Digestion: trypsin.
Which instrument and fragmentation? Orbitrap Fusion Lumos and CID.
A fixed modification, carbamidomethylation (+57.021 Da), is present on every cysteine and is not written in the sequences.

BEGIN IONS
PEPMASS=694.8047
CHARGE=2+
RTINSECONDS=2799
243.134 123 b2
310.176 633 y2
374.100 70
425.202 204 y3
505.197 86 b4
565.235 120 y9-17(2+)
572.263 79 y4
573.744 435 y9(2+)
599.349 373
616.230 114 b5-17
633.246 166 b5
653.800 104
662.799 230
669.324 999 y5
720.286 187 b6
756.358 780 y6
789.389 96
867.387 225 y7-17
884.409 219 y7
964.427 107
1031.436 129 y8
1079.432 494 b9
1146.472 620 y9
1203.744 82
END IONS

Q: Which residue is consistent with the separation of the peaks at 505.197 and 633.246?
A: A residue mass of 128.059, that of glutamine (Q), matches the observed gap of 128.049.

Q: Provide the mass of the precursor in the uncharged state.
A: 1387.595 Da, i.e. (m/z − 1.00728) × 2.

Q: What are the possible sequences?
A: LEDM[Oxidation]QSPFDYK
Match confidence: 0.99
Runners-up: -

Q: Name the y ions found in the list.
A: y2, y3, y4, y5, y6, y7, y8 and y9.